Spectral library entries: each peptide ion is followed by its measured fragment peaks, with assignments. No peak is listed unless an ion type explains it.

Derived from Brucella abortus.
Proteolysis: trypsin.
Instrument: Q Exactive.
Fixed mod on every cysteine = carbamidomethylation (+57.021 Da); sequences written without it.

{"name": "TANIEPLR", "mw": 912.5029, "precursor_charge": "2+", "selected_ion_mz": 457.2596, "peak_list": [[145.098, 85, "a(2)"], [158.093, 2, "y(1)-NH3"], [173.093, 36, "b(2)"], [175.120, 26, "y(1)"], [186.088, 5, "AN internal"], [200.140, 23, "NI-CO internal"], [228.135, 6, "NI internal"], [259.141, 2, "a(3)"], [271.179, 3, "y(2)-NH3"], [287.135, 17, "b(3)"], [357.178, 3, "NIE internal"], [367.246, 2, "y(3)-H2O"], [368.231, 17, "y(3)-NH3"], [383.191, 3, "b(4)-NH3"], [385.257, 73, "y(3)"], [496.290, 13, "y(4)-H2O"], [514.299, 55, "y(4)"], [627.383, 37, "y(5)"], [741.427, 100, "y(6)"], [795.434, 7, "y(7)-NH3"], [812.463, 13, "y(7)"]]}
Posterior probability: 0.99

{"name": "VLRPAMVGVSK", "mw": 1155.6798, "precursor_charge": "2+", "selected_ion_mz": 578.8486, "peak_list": [[129.103, 65, "y(1)-H2O"], [130.087, 37, "y(1)-NH3"], [147.113, 54, "y(1)"], [185.166, 43, "a(2)"], [213.160, 16, "b(2)"], [216.135, 25, "y(2)-H2O"], [234.145, 90, "y(2)"], [369.262, 20, "b(3)"], [390.236, 23, "y(4)"], [412.744, 18, "b(8)(2+)"], [537.353, 6, "b(5)"], [555.299, 6, "PAMVGV internal"], [668.395, 32, "b(6)"], [739.469, 23, "a(7)"], [767.460, 16, "b(7)"], [788.436, 22, "y(8)"], [824.484, 96, "b(8)"], [895.552, 100, "a(9)"], [923.551, 66, "b(9)"], [1010.586, 23, "b(10)"]]}
Posterior probability: 0.99

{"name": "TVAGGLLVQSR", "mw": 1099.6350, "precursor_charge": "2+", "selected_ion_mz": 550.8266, "peak_list": [[158.093, 3, "y(1)-NH3"], [173.129, 84, "a(2)"], [175.120, 10, "y(1)"], [186.088, 4, "AGG internal"], [201.124, 24, "b(2)"], [228.134, 2, "VQ internal"], [368.194, 2, "b(5)-H2O"], [373.185, 3, "y(3)-NH3"], [390.211, 6, "y(3)"], [489.280, 14, "y(4)"], [602.364, 18, "y(5)"], [772.471, 14, "y(7)"], [829.491, 35, "y(8)"], [900.529, 100, "y(9)"]]}
Posterior probability: 0.99